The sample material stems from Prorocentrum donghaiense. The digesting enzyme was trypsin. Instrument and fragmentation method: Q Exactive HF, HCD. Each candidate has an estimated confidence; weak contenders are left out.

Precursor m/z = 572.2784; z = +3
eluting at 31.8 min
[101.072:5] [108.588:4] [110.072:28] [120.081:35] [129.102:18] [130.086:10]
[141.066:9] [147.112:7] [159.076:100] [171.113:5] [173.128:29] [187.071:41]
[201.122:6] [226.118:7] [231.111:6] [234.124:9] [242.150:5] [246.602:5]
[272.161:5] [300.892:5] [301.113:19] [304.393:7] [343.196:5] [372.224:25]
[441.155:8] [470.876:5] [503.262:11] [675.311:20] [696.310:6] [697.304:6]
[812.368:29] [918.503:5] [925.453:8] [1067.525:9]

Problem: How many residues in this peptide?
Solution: The peptide has 16 residues.

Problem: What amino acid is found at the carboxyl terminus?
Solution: It is lysine (K).

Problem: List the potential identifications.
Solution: DANFTVAAIHGDMPQK (99%)

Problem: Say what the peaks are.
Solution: y1 147.112, y3 372.224, y4 503.262, y6 675.311, y7 812.368, y8 925.453, y10 1067.525, b2 187.071, b3 301.113, y1-H2O 129.102, y1-NH3 130.086, a2 159.076, int VA 171.113, int TV-CO 173.128, int TV 201.122, int PQ 226.118, int VAA 242.150, int TVA 272.161, int TVAA 343.196, int HGDM 441.155, immonium Q 101.072, immonium H 110.072, immonium F 120.081

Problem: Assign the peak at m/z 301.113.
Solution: m/z 301.113 is b3: the first 3 residues (DAN), charge 1+.